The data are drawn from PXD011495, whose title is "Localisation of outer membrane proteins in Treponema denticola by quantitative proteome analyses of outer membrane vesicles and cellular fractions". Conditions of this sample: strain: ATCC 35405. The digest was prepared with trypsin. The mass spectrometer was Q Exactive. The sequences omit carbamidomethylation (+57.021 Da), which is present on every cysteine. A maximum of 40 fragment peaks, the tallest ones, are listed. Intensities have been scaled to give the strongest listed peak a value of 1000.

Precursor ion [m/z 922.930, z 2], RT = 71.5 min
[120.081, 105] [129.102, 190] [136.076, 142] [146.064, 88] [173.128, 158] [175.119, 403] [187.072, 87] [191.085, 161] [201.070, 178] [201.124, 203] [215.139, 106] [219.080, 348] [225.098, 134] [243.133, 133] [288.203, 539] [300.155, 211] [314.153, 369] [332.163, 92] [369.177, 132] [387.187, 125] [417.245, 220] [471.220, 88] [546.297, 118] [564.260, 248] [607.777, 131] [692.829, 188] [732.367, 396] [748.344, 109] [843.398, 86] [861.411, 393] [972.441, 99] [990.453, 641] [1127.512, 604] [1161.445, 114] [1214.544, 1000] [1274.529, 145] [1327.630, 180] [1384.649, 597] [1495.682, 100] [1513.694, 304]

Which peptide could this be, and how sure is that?
* MSLEGLSHEEWEELR | 0.99

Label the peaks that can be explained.
internal SL-CO 173.128, y1 175.119, internal EG 187.072, a2 191.085, b2-H2O 201.070, internal SL 201.124, internal LE-CO 215.139, b2 219.080, internal SH 225.098, internal LE 243.133, y2 288.203, internal LEG 300.155, b3-H2O 314.153, b3 332.163, internal SLEG 387.187, y3 417.245, y8++ 564.260, y9++ 607.777, y11++ 692.829, y5 732.367, y12-H2O++ 748.344, y6-H2O 843.398, y6 861.411, y7-H2O 972.441, y7 990.453, y8 1127.512, y9 1214.544, y10 1327.630, y11 1384.649, y12-H2O 1495.682, y12 1513.694